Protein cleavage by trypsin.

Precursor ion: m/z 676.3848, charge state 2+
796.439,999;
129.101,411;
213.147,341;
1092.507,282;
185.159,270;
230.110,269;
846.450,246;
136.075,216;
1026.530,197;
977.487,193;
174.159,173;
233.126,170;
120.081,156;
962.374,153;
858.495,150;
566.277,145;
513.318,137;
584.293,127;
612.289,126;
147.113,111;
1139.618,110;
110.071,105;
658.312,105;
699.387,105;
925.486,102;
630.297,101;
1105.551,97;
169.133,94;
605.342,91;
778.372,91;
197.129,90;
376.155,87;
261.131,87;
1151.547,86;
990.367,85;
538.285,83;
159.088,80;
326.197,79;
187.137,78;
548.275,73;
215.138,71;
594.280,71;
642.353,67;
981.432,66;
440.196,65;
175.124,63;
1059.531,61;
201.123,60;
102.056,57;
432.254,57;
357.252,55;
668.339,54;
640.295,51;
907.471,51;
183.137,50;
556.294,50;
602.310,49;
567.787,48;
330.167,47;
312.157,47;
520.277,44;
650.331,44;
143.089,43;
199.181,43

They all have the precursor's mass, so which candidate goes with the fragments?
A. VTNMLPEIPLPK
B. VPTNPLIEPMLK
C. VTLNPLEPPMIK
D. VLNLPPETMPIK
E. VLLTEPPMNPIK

Candidate E, VLLTEPPMNPIK. Totals of matched b and y ions: 3 for A, 2 for B, 2 for C, 3 for D and 7 for E.

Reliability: high, 99%
Assigned peaks: Imm-E (102.056), y1-H2O (129.101), y1 (147.113), y3 (357.252), int. PPMN (440.196), int. PPMNPI (650.331), y6 (699.387), y7 (796.439), y8-H2O (907.471), y8 (925.486), y9 (1026.530), y10 (1139.618)